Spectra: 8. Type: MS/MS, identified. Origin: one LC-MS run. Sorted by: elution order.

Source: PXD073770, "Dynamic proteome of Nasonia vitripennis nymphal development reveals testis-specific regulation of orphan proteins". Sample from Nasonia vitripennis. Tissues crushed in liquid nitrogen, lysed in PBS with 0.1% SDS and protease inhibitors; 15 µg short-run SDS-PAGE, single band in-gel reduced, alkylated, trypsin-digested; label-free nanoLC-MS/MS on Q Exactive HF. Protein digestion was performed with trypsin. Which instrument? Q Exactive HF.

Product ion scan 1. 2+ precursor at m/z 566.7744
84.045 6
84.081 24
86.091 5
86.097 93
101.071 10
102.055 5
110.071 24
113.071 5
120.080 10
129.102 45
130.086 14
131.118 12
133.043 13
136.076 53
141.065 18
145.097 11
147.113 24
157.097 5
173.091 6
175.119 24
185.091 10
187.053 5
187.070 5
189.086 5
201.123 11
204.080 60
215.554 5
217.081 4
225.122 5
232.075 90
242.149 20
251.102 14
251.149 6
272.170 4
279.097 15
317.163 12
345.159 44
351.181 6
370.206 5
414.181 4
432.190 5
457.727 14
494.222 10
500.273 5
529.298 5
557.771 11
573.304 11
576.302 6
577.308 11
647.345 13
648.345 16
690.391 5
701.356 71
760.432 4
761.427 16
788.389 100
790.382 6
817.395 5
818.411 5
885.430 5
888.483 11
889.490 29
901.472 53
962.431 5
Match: C[Carbamidomethyl]AISPENVSR, 90%
Ion assignments:
ion	m/z
imm E-H2O	84.045
imm L/I	86.097
imm E	102.055
a1	133.043
int SP-CO	157.097
y1	175.119
int SP	185.091
int IS	201.123
a2	204.080
b2	232.075
a3	317.163
b3	345.159
y6^2	351.181
b4-H2O	414.181
b4	432.190
precursor-H2O^2	557.771
y6	701.356
y7	788.389
y8	901.472
Probably co-isolated: IQQLASTNVR, charge 2, m/z 565.32; its peaks: b2 242.149, b3 370.206, y6 647.345, y7 760.432, y8 888.483

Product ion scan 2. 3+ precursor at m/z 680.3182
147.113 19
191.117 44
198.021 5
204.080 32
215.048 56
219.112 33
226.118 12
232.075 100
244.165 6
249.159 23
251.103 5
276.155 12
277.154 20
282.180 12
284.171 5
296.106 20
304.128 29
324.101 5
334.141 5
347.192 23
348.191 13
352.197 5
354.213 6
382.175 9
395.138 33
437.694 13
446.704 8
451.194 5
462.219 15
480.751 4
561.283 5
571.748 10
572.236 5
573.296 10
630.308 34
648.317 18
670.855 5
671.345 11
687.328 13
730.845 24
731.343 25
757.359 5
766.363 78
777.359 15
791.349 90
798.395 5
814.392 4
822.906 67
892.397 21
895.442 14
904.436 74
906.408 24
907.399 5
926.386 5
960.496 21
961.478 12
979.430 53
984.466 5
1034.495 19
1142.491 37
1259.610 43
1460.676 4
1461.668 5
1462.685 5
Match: AC[Carbamidomethyl]YLASNPQKEESVDAEK, 99%
Ion assignments:
ion	m/z
y1	147.113
a2	204.080
int PQ	226.118
b2	232.075
int YL-CO	249.159
y2	276.155
int YL	277.154
int C[Carbamidomethyl]Y-CO	296.106
int C[Carbamidomethyl]Y	324.101
y3	347.192
int YLA	348.191
int PQK	354.213
b3	395.138
y4	462.219
y5	561.283
y11^2	630.308
y6	648.317
y12^2	687.328
y13^2	730.845
y13^2 iso1	731.343
y14-H2O^2	757.359
y14^2	766.363
y7	777.359
y15-NH3^2	814.392
y15^2	822.906
y16^2	904.436
y8	906.408
y9	1034.495
y11	1259.610
y13	1460.676
y13 iso1	1461.668
Probably co-isolated: AFYSTPSC[Carbamidomethyl]YHK, charge 2, m/z 680.80; its peaks: b2 219.112, y2 284.171, b3 382.175, y6 791.349, y7 892.397, y8 979.430, y9 1142.491

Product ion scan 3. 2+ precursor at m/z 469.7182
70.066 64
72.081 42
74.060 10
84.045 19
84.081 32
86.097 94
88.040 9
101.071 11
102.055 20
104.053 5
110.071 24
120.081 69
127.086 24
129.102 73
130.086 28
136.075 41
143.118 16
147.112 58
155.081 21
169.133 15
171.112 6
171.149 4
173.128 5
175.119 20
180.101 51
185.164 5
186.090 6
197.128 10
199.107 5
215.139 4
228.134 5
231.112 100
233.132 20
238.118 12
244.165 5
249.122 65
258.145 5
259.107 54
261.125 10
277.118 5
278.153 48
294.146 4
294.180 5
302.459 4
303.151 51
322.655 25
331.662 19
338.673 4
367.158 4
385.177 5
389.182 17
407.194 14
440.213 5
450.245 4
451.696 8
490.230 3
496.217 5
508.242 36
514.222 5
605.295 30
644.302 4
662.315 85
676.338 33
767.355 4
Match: EFGPTEMK, 99%
Ion assignments:
ion	m/z
imm P	70.066
imm T	74.060
imm E-H2O	84.045
imm K-NH3	84.081
a1	102.055
imm M	104.053
imm F	120.081
int GP-CO	127.086
y1-H2O	129.102
y1-NH3	130.086
y1	147.112
int GP	155.081
int PT-CO	171.112
int PT	199.107
a2	249.122
b2-H2O	259.107
y2-NH3	261.125
b2	277.118
y2	278.153
y5-H2O^2	294.146
y5^2	303.151
y6-H2O^2	322.655
y6^2	331.662
y3-H2O	389.182
y3	407.194
y4-H2O	490.230
y4	508.242
y5	605.295
y6-H2O	644.302
y6	662.315

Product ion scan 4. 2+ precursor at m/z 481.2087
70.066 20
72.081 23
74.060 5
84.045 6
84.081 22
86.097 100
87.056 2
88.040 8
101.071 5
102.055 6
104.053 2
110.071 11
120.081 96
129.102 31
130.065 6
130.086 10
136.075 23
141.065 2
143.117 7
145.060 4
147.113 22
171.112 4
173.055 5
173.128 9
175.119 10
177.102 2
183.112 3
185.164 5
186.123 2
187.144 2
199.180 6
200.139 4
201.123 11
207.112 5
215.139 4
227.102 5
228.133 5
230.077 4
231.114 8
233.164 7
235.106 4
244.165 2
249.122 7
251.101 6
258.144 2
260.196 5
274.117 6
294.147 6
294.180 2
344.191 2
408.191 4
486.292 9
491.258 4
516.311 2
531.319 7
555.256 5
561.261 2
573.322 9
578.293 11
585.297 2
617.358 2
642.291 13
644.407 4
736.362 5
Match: DGFSFNM[Oxidation]K, 99%
Ion assignments:
ion	m/z
imm K-NH3	84.081
imm N	87.056
a1	88.040
imm M	104.053
imm F	120.081
y1-H2O	129.102
y1-NH3	130.086
a2	145.060
y1	147.113
b2	173.055
y2	294.147
y3-CH4SO	344.191
y3	408.191
y4-CH4SO	491.258
y4	555.256
y5-CH4SO	578.293
y5	642.291

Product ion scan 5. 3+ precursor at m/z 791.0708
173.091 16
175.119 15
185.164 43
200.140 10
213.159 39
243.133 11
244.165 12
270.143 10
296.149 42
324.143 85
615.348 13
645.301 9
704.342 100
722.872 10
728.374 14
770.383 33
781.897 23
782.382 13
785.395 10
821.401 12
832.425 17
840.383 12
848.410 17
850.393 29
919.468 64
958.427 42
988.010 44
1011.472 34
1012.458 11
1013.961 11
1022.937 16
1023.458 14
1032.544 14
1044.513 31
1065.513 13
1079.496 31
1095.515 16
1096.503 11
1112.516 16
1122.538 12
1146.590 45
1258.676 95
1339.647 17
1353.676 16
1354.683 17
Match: KLEESFNYTINISKPTETEK, 90%
Ion assignments:
ion	m/z
y6	704.342
b13^2	770.383
precursor-NH3^3	785.395
b7	848.410
y8	919.468
b8	1011.472
y9	1032.544
y18^2	1065.513
b9	1112.516
y10	1146.590
b11	1339.647

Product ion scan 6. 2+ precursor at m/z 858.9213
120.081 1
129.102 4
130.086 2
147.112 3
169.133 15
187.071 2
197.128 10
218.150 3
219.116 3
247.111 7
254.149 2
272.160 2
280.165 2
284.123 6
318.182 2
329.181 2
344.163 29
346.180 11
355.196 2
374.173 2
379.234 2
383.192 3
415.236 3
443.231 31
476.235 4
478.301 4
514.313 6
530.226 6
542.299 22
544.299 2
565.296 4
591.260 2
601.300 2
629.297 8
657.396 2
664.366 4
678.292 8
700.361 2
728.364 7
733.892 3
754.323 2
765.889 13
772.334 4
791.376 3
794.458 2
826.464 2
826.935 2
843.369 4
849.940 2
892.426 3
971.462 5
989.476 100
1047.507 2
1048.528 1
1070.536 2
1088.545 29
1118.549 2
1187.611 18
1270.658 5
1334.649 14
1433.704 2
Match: GEPVM[Oxidation]VVPTISDEEAK, 99%
Ion assignments:
ion	m/z
y1-H2O	129.102
y1-NH3	130.086
y1	147.112
int PV-CO	169.133
b2	187.071
int PV	197.128
y2	218.150
int VM[Oxidation]-CO	219.116
int VM[Oxidation]	247.111
b3	284.123
y3-H2O	329.181
int PVM[Oxidation]	344.163
int VM[Oxidation]V	346.180
a4	355.196
b4	383.192
int PVM[Oxidation]V	443.231
y4	476.235
b5	530.226
int PVM[Oxidation]VV	542.299
b6-CH4SO	565.296
y5	591.260
a6	601.300
b6	629.297
b7-CH4SO	664.366
y6	678.292
b7	728.364
y14-CH4SO^2	733.892
y14^2	765.889
y7	791.376
y8	892.426
y9-H2O	971.462
y9	989.476
y10-H2O	1070.536
y10	1088.545
y11	1187.611
y12-CH4SO	1270.658
y12	1334.649
y13	1433.704

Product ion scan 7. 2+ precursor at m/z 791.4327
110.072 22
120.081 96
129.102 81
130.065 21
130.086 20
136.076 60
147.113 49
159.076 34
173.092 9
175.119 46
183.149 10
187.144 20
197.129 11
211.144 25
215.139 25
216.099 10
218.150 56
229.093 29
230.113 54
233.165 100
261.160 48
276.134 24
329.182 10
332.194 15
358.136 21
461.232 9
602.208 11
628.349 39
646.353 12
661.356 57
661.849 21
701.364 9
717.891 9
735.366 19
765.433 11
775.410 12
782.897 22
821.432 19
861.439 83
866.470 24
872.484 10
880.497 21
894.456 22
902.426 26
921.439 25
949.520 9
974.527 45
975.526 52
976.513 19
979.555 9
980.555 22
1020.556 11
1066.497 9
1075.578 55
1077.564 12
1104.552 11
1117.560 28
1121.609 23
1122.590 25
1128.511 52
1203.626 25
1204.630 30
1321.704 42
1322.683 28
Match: FIAETAKDVFIEAK, 99%
Ion assignments:
ion	m/z
imm F	120.081
y1-H2O	129.102
y1-NH3	130.086
y1	147.113
y2	218.150
a2	233.165
b2	261.160
y3-H2O	329.182
b3	332.194
b4	461.232
y12^2	661.356
y13^2	717.891
y7	821.432
y8	949.520
b9	975.526
y9	1020.556
b10-H2O	1104.552
y10	1121.609
b10	1122.590
y12	1321.704

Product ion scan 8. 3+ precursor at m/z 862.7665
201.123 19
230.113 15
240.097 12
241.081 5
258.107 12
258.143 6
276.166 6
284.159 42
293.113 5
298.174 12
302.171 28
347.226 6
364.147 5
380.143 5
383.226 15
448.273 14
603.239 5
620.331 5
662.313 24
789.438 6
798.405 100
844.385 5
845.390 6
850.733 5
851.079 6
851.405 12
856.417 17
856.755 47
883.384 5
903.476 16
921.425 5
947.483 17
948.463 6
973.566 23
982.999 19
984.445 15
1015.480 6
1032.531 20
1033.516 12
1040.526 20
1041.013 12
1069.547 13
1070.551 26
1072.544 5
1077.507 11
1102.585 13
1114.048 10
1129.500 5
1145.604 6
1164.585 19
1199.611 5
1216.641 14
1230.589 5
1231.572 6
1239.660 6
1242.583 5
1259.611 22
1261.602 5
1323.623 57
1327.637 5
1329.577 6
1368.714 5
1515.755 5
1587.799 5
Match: TTLVQNQDDNLQALENTTAQLQK, 90%
Ion assignments:
ion	m/z
y2-NH3	258.143
b3-H2O	298.174
y7	789.438
precursor-H2O^3	856.755
y8	903.476
y19-H2O^2	1077.507
b10	1129.500
y10	1145.604
y11-NH3	1199.611
y11	1216.641
b11	1242.583